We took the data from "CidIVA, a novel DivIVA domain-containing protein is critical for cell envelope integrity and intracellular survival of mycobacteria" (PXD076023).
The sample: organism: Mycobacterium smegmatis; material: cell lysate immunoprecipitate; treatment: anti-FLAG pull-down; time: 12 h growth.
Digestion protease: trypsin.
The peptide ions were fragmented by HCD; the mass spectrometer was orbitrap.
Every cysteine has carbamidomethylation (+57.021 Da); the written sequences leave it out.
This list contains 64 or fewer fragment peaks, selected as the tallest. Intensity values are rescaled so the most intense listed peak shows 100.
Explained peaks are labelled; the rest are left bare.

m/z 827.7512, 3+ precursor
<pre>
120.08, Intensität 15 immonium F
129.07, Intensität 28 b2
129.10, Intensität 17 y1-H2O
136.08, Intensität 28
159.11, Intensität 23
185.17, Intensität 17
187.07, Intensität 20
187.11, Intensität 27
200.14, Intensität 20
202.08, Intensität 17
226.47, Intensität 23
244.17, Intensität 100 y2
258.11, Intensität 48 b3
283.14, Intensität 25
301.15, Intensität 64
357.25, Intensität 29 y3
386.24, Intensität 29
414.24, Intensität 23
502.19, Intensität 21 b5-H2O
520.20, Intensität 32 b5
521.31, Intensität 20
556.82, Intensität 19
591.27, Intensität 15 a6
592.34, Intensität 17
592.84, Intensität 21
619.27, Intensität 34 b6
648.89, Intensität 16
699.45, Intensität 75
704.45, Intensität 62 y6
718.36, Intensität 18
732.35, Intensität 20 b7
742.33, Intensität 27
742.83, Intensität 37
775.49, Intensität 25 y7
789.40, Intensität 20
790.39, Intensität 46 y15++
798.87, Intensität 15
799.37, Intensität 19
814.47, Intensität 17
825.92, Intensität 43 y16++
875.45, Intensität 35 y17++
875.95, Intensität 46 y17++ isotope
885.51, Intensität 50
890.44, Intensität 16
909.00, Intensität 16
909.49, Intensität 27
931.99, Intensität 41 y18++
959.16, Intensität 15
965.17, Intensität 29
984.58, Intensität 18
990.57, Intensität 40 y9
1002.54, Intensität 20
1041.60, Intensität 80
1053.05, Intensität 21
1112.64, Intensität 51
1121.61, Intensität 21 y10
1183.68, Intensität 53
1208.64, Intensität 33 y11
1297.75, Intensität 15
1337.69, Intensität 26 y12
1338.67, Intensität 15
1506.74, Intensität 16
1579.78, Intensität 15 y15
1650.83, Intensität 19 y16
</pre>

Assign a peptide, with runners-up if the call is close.
AGEFDVIVAGGQESMSQAPHLLPK [99%]
Probably mixed in: VSNLPAGHGLNAATGEYEDLLAAGVADPVKVTR, charge 4, m/z 827.19; its peaks: 187.11 b2 | 301.15 b3 | 414.24 b4 | 699.45 y6 | 814.47 y7 | 885.51 y8 | 984.58 y9 | 1041.60 y10 | 1112.64 y11 | 1183.68 y12